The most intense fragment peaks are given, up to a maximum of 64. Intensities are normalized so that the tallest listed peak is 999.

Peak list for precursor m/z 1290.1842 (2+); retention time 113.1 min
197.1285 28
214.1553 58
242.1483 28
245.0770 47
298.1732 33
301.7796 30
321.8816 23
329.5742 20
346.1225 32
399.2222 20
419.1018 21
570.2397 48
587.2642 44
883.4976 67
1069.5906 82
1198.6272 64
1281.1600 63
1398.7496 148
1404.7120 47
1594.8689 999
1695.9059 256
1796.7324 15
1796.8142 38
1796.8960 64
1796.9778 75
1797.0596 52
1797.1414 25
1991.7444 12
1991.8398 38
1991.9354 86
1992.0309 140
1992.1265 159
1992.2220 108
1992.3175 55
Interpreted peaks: 1594.8689 y14 | 1695.9059 y15 | 1398.7496 y12 | 1069.5906 y9 | 1796.9778 y16 | 883.4976 y7 | 1198.6272 y10 | 1281.1600 prec-H2O++ | 214.1553 a2 | 570.2397 b5-NH3 | 245.0770 int DE | 587.2642 b5 | 298.1732 int TPV | 346.1225 int DET | 197.1285 int PV | 242.1483 b2 | 399.2222 int TPVT
Rank 1: QIDETPVTTPVTVESVLTYAFLR
Posterior probability: 90%
Modified residues: none
Formula: C117H187N27O38
Intensity explained: 69%
Bond coverage: 9 of 22
Protein match: PPM-type phosphatase domain-containing protein (SMACR_07230, A0A8S8ZS67)
Taxon: Sordaria macrospora
Precursor neutral mass: 2578.354 Da

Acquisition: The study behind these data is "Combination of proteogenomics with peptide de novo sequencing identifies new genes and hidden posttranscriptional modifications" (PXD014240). Organism of origin: Sordaria macrospora. Experimental condition: strain: R19027 (wild type); genotype: wild type; genome: PRJNA391581; material: mycelium; time: 7 days; medium: BMM liquid medium; method: trypsin digestion, pH 8. The proteins had been digested by trypsin.